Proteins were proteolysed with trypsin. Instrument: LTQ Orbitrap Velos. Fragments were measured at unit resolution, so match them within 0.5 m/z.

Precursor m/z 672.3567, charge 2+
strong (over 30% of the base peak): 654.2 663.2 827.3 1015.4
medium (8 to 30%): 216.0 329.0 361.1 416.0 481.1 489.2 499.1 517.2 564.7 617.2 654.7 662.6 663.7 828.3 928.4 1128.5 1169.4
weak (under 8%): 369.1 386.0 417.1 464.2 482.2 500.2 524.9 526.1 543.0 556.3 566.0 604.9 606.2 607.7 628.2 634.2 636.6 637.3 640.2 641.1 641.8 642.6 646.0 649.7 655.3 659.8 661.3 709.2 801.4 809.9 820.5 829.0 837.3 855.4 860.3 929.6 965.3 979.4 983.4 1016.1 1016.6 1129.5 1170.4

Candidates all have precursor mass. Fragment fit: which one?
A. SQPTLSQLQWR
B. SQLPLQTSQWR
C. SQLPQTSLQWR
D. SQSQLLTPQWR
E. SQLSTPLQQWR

Option E.

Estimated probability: 0.99
Identified fragments: b2+ = 216.0; b3+ = 329.0; y2+ = 361.1; b4+ = 416.0; b4+ M+1 = 417.1; y3+ = 489.2; b5-H2O+ = 499.1; b5+ = 517.2; y9++ = 564.7; y4+ = 617.2; precursor-H2O++ = 663.2; b7-H2O+ = 709.2; y6+ = 827.3; y6+ M+1 = 828.3; b8-H2O+ = 837.3; b8+ = 855.4; y7+ = 928.4; y7+ M+1 = 929.6; b9-H2O+ = 965.3; b9+ = 983.4; y8+ = 1015.4; y9+ = 1128.5; y9+ M+1 = 1129.5; b10+ = 1169.4; b10+ M+1 = 1170.4